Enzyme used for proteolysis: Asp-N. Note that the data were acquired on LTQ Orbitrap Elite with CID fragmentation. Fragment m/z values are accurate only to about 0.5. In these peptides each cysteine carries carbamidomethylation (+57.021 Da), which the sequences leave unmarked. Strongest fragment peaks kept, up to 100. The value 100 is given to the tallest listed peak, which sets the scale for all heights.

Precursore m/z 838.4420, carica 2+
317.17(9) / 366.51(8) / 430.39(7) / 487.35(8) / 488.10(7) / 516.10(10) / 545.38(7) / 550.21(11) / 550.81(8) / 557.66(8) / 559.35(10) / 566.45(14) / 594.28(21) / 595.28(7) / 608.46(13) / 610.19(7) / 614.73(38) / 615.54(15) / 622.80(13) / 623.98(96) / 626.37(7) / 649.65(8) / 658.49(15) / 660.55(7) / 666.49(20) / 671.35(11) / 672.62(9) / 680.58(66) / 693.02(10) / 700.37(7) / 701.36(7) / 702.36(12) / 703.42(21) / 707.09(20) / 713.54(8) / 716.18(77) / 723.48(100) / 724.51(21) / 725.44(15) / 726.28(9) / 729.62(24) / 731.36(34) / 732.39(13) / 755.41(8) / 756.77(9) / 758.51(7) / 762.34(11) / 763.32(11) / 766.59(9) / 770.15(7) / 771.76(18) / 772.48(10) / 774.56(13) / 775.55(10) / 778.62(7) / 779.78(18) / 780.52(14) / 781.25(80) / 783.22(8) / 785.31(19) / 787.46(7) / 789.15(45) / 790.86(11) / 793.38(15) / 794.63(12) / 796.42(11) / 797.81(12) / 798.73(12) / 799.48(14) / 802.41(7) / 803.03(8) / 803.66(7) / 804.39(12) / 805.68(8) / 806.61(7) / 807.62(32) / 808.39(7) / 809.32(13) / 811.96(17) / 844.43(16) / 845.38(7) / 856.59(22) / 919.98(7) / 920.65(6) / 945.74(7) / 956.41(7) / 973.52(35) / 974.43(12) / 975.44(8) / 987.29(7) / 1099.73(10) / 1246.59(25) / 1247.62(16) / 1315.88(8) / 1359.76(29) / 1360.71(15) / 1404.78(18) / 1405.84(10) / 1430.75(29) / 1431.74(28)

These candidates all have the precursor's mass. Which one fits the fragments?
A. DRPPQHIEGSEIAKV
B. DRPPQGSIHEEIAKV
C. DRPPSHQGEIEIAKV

A (DRPPQHIEGSEIAKV).

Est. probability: 99%
Annotation: 317.17 y3+ +AKV, 430.39 y4+ +I, 559.35 y5+ +E, 1404.78 y13+, 781.25 y14++ +R, 594.28 b5+, 731.36 b6+ +H, 844.43 b7+ +I, 973.52 b8+ +E, 1246.59 b11+ +GSE, 623.98 b11++, 1359.76 b12+ +I, 680.58 b12++, 1430.75 b13+ +A, 716.18 b13++, 956.41 b8-NH3+, 703.42 y7+ or a6+, 595.28 b5+ iso1, 732.39 b6+ iso1, 845.38 b7+ iso1, 974.43 b8+ iso1, 1247.62 b11+ iso1, 1360.71 b12+ iso1, 1405.84 y13+ iso1, 1431.74 b13+ iso1